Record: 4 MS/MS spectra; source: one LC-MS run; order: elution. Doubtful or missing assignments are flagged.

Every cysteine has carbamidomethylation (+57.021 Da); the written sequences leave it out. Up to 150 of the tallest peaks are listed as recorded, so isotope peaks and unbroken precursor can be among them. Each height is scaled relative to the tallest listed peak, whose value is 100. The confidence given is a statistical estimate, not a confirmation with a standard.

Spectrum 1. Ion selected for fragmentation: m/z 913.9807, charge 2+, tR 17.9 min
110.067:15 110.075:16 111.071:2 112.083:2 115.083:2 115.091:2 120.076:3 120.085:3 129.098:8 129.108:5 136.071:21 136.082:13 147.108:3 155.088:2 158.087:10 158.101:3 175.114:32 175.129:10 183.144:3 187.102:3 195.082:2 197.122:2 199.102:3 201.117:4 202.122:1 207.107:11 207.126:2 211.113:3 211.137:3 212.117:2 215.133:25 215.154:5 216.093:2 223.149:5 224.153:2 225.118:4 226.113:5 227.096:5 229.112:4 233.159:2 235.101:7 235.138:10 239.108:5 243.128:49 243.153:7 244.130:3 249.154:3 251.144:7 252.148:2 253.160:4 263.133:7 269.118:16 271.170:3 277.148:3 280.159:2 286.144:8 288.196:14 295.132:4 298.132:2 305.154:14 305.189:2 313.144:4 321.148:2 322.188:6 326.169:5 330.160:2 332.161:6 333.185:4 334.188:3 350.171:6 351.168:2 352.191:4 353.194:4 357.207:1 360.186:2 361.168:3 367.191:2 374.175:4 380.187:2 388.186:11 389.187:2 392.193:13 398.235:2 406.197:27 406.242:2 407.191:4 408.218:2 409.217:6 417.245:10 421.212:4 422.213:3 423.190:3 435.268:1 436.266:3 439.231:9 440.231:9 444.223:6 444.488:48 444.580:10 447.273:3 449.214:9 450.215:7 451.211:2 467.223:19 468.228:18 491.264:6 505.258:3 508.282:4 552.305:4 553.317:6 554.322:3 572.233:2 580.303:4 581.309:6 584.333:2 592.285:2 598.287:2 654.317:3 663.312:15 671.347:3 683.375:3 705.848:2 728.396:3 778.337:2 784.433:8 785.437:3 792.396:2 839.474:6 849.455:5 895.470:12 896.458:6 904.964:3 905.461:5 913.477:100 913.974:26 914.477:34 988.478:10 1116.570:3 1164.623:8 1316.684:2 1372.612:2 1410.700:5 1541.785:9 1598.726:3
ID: ERPGASLKPLDMDELR [more likely than not, 80%]
Peaks accounted for:
ion	m/z
y3	417.25
b6	598.29
y5	663.31
b13^2+	705.85
y6	778.34
b8	839.47
y15^2+	849.46
precursor-18^2+	904.96
precursor-17^2+	905.46
precursor^2+	913.97
precursor^2+ iso1	914.48
y8	988.48
y9	1116.57
b11	1164.62
y11	1316.68
b13	1410.70
y14	1541.79

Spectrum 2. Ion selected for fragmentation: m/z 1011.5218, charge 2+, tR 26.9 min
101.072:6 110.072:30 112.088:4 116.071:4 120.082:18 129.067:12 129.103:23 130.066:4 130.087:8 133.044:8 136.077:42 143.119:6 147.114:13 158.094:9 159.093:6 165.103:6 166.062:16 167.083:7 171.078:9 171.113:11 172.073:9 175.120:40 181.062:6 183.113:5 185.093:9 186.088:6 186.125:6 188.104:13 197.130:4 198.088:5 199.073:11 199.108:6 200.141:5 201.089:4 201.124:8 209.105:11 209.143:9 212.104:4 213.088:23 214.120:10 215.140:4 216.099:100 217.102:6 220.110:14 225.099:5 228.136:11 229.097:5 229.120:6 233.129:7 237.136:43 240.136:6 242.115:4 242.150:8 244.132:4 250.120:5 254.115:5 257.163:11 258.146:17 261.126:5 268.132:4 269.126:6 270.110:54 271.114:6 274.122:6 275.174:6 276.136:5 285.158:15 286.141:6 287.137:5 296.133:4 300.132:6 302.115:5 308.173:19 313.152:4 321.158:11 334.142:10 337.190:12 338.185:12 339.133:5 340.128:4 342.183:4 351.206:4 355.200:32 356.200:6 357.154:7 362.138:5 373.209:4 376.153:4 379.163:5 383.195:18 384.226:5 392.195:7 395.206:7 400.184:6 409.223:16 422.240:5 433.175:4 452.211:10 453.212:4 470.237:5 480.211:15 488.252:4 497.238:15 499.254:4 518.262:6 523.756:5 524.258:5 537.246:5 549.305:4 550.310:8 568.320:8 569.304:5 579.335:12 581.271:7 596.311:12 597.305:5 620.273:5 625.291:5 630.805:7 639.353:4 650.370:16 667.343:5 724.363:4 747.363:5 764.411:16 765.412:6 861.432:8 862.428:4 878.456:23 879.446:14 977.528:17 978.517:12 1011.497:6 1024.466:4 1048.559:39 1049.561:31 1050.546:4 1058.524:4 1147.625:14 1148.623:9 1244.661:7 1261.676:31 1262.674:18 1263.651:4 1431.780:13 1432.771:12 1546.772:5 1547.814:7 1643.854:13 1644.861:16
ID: TNYPN(deam)GINVAVNNAGIAYR [highly likely, 85%]
Bond coverage: 14 of 18
Peaks accounted for:
ion	m/z
immonium R-17	112.09
immonium Y	136.08
y1-17	158.09
y1	175.12
a2	188.10
b2-18	198.09
b2-17	199.07
b2	216.10
b2 iso1	217.10
internal AGI	242.15
internal PN(deam)G	270.11
internal PN(deam)G iso1	271.11
internal GIN	285.16
internal N(deam)GI	286.14
internal NNA	300.13
y2-17	321.16
y2	338.19
internal NNAG	357.15
b3-17	362.14
internal YPN(deam)	376.15
b3	379.16
internal PN(deam)GI	383.20
internal GINV	384.23
y3-17	392.20
internal N(deam)GIN	400.18
y3	409.22
internal YPN(deam)G	433.18
internal PN(deam)GIN	497.24
y5	579.34
internal PN(deam)GINV	596.31
y6	650.37
y7	764.41
y7 iso1	765.41
y8-17	861.43
y8-17 iso1	862.43
y8	878.46
y9	977.53
y10	1048.56
y10 iso1	1049.56
y11	1147.63
y11 iso1	1148.62
y12-17	1244.66
y12	1261.68
y12 iso1	1262.67
y14	1431.78
y14 iso1	1432.77
y16	1643.85
y16 iso1	1644.86

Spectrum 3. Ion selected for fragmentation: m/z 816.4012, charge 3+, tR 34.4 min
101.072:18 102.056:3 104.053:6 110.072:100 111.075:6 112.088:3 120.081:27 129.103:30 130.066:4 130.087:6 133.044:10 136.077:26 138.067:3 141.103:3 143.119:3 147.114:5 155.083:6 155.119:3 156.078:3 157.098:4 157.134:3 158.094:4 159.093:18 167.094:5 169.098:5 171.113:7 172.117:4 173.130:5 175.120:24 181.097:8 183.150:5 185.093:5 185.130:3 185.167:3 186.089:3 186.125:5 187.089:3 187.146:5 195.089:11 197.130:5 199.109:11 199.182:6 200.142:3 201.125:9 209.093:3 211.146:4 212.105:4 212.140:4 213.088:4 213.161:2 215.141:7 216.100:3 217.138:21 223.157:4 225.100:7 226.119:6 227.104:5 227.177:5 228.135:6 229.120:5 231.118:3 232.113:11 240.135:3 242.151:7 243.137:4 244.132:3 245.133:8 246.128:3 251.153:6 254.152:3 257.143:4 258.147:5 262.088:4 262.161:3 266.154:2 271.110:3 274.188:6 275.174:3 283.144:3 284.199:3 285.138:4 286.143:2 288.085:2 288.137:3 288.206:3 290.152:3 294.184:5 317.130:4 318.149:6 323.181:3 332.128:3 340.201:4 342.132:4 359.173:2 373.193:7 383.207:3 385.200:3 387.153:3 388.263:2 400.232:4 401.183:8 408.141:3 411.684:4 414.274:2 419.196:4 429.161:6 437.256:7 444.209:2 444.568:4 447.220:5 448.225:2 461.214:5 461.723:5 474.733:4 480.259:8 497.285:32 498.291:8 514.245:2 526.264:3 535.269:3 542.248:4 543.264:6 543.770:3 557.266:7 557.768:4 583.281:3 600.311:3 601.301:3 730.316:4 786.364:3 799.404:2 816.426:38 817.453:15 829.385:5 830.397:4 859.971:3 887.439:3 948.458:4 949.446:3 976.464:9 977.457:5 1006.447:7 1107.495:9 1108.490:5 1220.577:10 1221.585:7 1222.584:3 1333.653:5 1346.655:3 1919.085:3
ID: HGKEDYVFHLLTGYCEPPAGR selected as M+1 [almost certain, 99%]
Bond coverage: 13 of 20
Peaks accounted for:
ion	m/z
immonium E	102.06
immonium H	110.07
immonium H iso1	111.08
immonium R-17	112.09
immonium F	120.08
immonium C(cam)	133.04
immonium Y	136.08
y1-17	158.09
a2	167.09
y1	175.12
b2	195.09
internal PAG	226.12
internal PPA	266.15
b3	323.18
y4-17	383.21
y4	400.23
internal EDY	408.14
y5-17	480.26
y5	497.29
y5 iso1	498.29
b9^2+	557.27
b9^2+ iso1	557.77
b6	730.32
y7	786.36
b7	829.39
a8	948.46
b8	976.46
y9	1006.45
y10	1107.50
y10 iso1	1108.49
y11	1220.58
y11 iso1	1221.59
y11 iso2	1222.58
y12	1333.65

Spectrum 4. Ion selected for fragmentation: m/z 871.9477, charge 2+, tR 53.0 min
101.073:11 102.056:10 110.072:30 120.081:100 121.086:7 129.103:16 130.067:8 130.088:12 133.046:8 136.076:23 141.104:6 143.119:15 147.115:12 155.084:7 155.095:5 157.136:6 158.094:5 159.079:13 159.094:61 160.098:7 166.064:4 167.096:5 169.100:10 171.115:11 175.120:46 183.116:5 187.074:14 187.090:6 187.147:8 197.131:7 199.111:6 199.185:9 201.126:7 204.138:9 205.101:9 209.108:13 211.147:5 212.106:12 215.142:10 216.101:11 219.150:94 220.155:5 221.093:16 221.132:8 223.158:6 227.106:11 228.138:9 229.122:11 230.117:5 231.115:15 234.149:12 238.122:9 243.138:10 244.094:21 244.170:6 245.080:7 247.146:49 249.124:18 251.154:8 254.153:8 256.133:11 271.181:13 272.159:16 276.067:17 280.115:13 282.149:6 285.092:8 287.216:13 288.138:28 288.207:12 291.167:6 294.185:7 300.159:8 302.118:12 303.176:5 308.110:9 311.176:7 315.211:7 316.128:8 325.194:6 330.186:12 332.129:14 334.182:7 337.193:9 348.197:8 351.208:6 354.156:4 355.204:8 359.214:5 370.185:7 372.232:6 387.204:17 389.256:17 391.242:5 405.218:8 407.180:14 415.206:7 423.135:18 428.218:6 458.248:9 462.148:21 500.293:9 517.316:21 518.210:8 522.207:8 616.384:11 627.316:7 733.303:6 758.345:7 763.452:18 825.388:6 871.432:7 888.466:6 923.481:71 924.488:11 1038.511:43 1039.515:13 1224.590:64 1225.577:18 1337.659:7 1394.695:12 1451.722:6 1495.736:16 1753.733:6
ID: VFTGIWDCFVQTLR selected as M+1 [almost certain, 99%]
Bond coverage: 12 of 13
Peaks accounted for:
ion	m/z
immonium Q	101.07
immonium F	120.08
immonium F iso1	121.09
immonium C(cam)	133.05
internal GI-28	143.12
y1-17	158.09
internal TG	159.08
immonium W	159.09
immonium W iso1	160.10
internal GI	171.12
y1	175.12
internal TL-28	187.15
internal TL-18	197.13
internal QT-18	212.11
internal TL	215.14
a2	219.15
a2 iso1	220.16
internal VQ	228.14
internal QT	230.12
internal FT-18	231.12
b2	247.15
internal FT	249.12
y2-17	271.18
internal DC	276.07
internal CF-28	280.12
y2	288.21
internal WD	302.12
internal CF	308.11
b3-18	330.19
b3	348.20
y3-17	372.23
b4-18	387.20
y3	389.26
b4	405.22
internal CFV	407.18
internal DCF	423.14
internal WDC	462.15
b5-18	500.29
y4	517.32
internal DCFV	522.21
y5	616.38
y6	763.45
y7	923.48
y7 iso1	924.49
y8	1038.51
y8 iso1	1039.52
y9	1224.59
b10	1225.58
y10	1337.66
y11	1394.70
y12	1495.74

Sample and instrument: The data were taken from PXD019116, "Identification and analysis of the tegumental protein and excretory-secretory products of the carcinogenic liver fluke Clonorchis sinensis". Species listed for the study: Rattus norvegicus and Clonorchis sinensis. The sample: time: adult stage. Proteins were proteolysed with trypsin. Source instrument: LTQ Orbitrap Elite.